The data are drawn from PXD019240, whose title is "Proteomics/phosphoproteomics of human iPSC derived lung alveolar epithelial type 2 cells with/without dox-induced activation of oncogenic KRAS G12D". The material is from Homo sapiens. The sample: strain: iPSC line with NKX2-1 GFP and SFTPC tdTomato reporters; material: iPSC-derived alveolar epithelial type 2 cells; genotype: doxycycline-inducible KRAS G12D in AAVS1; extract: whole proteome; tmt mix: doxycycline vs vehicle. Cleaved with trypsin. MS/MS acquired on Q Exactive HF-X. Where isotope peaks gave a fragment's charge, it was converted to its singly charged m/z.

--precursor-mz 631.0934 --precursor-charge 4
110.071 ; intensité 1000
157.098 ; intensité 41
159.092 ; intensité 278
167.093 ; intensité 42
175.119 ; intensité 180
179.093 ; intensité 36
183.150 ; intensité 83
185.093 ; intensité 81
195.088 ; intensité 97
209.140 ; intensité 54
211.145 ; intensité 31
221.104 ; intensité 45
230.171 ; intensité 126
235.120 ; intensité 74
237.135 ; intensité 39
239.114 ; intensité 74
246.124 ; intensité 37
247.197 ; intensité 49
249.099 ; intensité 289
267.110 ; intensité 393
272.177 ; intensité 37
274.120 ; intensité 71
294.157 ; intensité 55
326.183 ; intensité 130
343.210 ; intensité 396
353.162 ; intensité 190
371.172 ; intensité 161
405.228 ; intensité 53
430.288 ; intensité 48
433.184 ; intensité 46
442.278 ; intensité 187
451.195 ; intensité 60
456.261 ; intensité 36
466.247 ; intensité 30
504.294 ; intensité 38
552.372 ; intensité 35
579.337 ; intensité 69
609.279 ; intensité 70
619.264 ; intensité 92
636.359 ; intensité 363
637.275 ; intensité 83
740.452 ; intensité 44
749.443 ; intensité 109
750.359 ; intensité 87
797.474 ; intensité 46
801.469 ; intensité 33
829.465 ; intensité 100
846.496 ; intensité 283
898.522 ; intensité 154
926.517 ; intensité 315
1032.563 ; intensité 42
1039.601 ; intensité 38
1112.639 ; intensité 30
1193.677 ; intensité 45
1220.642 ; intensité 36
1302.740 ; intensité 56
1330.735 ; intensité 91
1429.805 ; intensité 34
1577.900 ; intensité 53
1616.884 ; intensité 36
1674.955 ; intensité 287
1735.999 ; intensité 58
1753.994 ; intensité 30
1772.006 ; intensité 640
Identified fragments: [(175.119, "y1"), (343.210, "y3"), (442.278, "y4"), (579.337, "y5"), (636.359, "y6"), (749.443, "y7"), (846.496, "y8"), (1032.563, "y10"), (1220.642, "y12"), (1577.900, "y13"), (1674.955, "y14"), (1772.006, "y15"), (267.110, "b2"), (451.195, "b4"), (637.275, "b5"), (750.359, "b6"), (326.183, "y3-NH3"), (829.465, "y8-NH3"), (1753.994, "y15-H2O"), (249.099, "b2-H2O"), (433.184, "b4-H2O"), (619.264, "b5-H2O"), (239.114, "a2"), (609.279, "a5"), (157.098, "internal PS-CO"), (167.093, "internal GH-CO"), (183.150, "internal LP-CO"), (185.093, "internal PS"), (195.088, "internal GH"), (209.140, "internal HV-CO"), (211.145, "internal LP"), (235.120, "internal HP"), (237.135, "internal HV"), (246.124, "internal SW-CO"), (274.120, "internal SW"), (294.157, "internal GHV"), (353.162, "internal PSW-H2O"), (371.172, "internal PSW"), (405.228, "internal PLGH"), (504.294, "internal PLGHV"), (552.372, "internal PPK[+229.1629]"), (740.452, "internal PPK[+229.1629]ST"), (797.474, "internal PPK[+229.1629]STG"), (110.071, "imm H"), (159.092, "imm W"), (230.171, "intact tag")]
Ranked matches:
- [+42.0106]-SHPSWLPPK[+229.1629]STGEPLGHVPAR (very high)
Mods: acetylation on the N-terminus and a TMT 6/10/11-plex tag on K9
Calculated monoisotopic mass: 2520.3440 Da
Error: +0.2 ppm
Intensity explained: 85%
Cleavages seen: 15 of 20
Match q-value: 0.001
Species: Homo sapiens
Residues the ladder does not order: S1-H2, P3-S4, S10-T11, G12-E13, P19-A20